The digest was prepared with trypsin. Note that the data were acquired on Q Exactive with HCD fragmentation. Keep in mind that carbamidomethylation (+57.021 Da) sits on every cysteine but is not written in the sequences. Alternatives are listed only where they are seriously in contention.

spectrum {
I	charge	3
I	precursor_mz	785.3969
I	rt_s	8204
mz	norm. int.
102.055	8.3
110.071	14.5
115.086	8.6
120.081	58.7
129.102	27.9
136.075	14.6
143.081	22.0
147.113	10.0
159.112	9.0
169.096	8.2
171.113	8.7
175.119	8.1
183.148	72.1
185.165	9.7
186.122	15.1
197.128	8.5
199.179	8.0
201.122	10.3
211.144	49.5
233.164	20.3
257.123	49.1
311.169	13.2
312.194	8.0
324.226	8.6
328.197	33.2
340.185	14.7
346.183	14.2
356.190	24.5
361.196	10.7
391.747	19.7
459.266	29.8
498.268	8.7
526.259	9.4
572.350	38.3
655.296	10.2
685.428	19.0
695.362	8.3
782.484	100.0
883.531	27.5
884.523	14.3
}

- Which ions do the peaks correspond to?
  175.119 y1; 346.183 y3; 459.266 y4; 572.350 y5; 685.428 y6; 782.484 y7; 391.747 y7^2; 883.531 y8; 143.081 b2; 257.123 b3; 356.190 b4; 695.362 b7; 115.086 a2; 328.197 a4; 183.148 PI-CO internal; 197.128 VP internal; 201.122 VT internal; 211.144 PI internal; 311.169 NVP internal; 324.226 PLL internal; 340.185 PIE internal; 102.055 imm(E)

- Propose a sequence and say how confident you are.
  AANVPIEWESCDVTPLLINGR - 99%

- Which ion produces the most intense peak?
  m/z 782.484: y7, the last 7 residues (PLLINGR), charge 1+.